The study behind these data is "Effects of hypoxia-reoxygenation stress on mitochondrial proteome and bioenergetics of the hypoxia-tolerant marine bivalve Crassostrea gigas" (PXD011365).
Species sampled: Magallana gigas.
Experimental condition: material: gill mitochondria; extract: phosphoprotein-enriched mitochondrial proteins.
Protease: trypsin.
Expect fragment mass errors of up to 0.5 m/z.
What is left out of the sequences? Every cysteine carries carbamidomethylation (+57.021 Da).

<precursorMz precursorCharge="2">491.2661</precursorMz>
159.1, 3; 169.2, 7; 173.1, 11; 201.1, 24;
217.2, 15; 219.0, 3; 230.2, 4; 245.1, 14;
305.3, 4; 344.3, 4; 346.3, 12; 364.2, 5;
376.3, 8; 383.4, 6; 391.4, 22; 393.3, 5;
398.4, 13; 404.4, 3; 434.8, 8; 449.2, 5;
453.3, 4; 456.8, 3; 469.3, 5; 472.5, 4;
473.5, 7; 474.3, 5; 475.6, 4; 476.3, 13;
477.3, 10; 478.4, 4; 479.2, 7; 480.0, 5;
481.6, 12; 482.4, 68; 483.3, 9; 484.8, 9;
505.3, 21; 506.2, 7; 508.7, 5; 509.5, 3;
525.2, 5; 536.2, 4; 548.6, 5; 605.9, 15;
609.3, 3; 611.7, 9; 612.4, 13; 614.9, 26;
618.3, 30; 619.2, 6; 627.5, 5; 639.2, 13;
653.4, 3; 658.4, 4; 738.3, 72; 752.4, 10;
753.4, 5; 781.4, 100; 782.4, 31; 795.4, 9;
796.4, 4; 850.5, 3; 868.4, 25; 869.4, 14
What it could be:
#1 ISYIEASAK [99%]
Modified residues: none; Calculated monoisotopic mass: 980.5179 Da; Matched intensity: 52%; Observed mass: 980.518 Da; Residues whose order the peaks leave open: S7-K9
Interpreted peaks:
  305.3 y3+ +SAK
  376.3 y4+ +A
  505.3 y5+ +E
  618.3 y6+ +I
  781.4 y7+ +Y
  391.4 y7++
  868.4 y8+ +S
  434.8 y8++
  201.1 b2+ +IS
  364.2 b3+ +Y
  477.3 b4+ +I
  850.5 y8-H2O+
  346.3 b3-H2O+
  173.1 a2+
  482.4 p-H2O++
  478.4 b4+ 13C
  506.2 y5+ 13C
  619.2 y6+ 13C
  782.4 y7+ 13C
  869.4 y8+ 13C